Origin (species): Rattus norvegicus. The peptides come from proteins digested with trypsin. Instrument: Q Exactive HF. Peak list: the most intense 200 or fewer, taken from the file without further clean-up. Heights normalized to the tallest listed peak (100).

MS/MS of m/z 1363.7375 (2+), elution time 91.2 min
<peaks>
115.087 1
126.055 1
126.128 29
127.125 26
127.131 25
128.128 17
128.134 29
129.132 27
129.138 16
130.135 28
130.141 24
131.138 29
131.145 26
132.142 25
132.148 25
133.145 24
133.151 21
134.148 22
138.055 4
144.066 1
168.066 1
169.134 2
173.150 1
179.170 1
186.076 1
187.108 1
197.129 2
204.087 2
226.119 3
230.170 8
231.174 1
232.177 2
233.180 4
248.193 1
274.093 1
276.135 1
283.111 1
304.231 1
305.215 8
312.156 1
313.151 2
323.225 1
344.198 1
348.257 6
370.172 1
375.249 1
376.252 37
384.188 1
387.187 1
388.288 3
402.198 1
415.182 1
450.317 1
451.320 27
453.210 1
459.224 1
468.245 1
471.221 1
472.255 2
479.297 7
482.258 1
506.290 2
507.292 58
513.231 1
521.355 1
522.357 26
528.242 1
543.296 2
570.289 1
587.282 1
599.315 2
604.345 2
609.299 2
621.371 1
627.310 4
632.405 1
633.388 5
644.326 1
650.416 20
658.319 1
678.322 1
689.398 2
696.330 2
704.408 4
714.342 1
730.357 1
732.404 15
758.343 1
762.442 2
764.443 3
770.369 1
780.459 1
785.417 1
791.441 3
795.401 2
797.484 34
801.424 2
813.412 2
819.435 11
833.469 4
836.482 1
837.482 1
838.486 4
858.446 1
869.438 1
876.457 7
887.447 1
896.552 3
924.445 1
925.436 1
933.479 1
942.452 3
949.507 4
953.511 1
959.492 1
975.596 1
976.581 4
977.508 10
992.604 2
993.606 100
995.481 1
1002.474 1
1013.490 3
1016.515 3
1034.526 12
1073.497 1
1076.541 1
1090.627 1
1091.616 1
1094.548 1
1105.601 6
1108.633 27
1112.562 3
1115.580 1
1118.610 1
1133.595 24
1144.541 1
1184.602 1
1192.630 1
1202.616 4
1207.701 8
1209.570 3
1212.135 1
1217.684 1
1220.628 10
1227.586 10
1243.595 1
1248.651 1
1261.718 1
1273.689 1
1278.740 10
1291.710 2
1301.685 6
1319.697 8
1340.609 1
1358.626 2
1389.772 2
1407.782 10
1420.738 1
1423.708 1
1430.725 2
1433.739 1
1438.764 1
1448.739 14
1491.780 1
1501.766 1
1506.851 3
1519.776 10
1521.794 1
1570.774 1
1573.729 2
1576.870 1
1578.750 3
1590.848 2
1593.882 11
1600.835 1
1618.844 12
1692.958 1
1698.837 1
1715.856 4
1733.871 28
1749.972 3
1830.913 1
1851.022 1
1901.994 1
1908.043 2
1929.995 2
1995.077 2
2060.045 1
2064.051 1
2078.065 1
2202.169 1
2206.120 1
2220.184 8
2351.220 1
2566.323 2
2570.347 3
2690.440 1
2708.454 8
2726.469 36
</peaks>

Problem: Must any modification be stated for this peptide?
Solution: Yes, the following: a TMTpro tag on the N-terminus and a TMTpro tag on K21.

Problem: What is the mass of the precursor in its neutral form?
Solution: 2725.460 Da, from (m/z − 1.00728) × 2.

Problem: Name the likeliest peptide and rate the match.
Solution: (tmtpro)-AMPQSGTGVSVEAVDPVFQAK(tmtpro) - 0.99

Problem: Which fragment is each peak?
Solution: y1 (451.32), y2 (522.36), y3 (650.42), y4 (797.48), y5 (896.55), y6 (993.61), y7 (1108.63), y8 (1207.70), y9 (1278.74), y10 (1407.78), y11 (1506.85), y12 (1593.88), y13 (1692.96), y14 (1749.97), y15 (1851.02), y16 (1908.04), y17 (1995.08), y19 (2220.18), y20 (2351.22), b1 (376.25), b2 (507.29), b3 (604.35), b4 (732.40), b5 (819.44), b6 (876.46), b7 (977.51), b8 (1034.53), b9 (1133.60), b10 (1220.63), b11 (1319.70), b12 (1448.74), b13 (1519.78), b14 (1618.84), b15 (1733.87), b16 (1830.91), b17 (1930.00), y3-H2O (632.41), y3-NH3 (633.39), y4-NH3 (780.46), y6-NH3 (976.58), y7-H2O (1090.63), y7-NH3 (1091.62), y9-NH3 (1261.72), y10-H2O (1389.77), y19-H2O (2202.17), b5-H2O (801.42), b6-H2O (858.45), b7-H2O (959.49), b8-H2O (1016.52), b9-H2O (1115.58), b10-H2O (1202.62), b11-H2O (1301.69), b12-H2O (1430.73), b13-H2O (1501.77), b14-H2O (1600.84), b15-H2O (1715.86), b18-NH3 (2060.05), a1 (348.26), a2 (479.30), a4 (704.41), a5 (791.44), a7 (949.51), a9 (1105.60), a10 (1192.63), a12 (1420.74), a13 (1491.78), a14 (1590.85), a17 (1901.99), prec (2726.47), PV-CO internal (169.13), VS internal (187.11), PV internal (197.13), PQ internal (226.12), FQ internal (276.14), VDP internal (312.16), PQS internal (313.15), PVF internal (344.20), PQSG internal (370.17), SVEA internal (387.19), EAVD internal (415.18), DPVF internal (459.22), PQSGT internal (471.22), PVFQ internal (472.26), PQSGTG internal (528.24), PVFQA internal (543.30), cleaved tag (305.22), reporter (126.13), reporter (127.13), reporter (127.13), reporter (128.13), reporter (128.13), reporter (129.13), reporter (129.14), reporter (130.14), reporter (130.14), reporter (131.14), reporter (131.15), reporter (132.14), reporter (132.15), reporter (133.15), reporter (133.15), reporter (134.15)

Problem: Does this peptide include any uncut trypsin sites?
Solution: There are none.